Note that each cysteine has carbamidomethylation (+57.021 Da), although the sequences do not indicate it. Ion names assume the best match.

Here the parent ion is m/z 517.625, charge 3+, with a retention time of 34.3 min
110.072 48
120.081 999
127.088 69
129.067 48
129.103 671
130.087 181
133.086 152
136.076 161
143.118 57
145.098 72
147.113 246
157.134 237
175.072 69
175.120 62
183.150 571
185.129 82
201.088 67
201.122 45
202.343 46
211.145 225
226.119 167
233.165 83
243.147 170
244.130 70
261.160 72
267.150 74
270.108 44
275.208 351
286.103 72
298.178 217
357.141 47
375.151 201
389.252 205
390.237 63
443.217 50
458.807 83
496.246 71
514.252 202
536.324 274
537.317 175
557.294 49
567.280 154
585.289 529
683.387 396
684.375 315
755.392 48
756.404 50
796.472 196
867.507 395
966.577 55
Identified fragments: 147.113: y1, 275.208: y2, 389.252: y3, 536.324: y4, 683.387: y5, 796.472: y6, 867.507: y7, 966.577: y8, 211.145: b2, 298.178: b3, 514.252: b5, 585.289: b6, 755.392: b8, 129.103: y1-H2O, 130.087: y1-NH3, 496.246: b5-H2O, 567.280: b6-H2O, 183.150: a2, 557.294: a6, 157.134: int. AL-CO, 175.072: int. SS, 185.129: int. AL, 201.088: int. EA, 201.122: int. LS, 233.165: int. LF-CO, 243.147: int. NK, 261.160: int. LF, 375.151: int. SSEA, 120.081: F immonium
Proposed peptide: PLSSEAVALFFNKK - 0.99
Mods: none
Molecular formula: C73H115N17O20
Share of listed intensity explained: 79%
Cleavages seen: 11 of 13
Measured neutral mass: 1549.853 Da
Termini: one end was not made by the enzyme
Order not fixed by the main ion series: P1-L2, S4-E5

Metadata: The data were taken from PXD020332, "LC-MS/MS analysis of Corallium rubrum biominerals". Species: Corallium rubrum. Recorded for this sample: material: axial skeleton; extract: soluble organic matrix (acetic acid soluble); setting: aquarium-cultured colonies, 18 °C seawater. Proteins were digested with trypsin. Acquisition instrument: Q Exactive HF.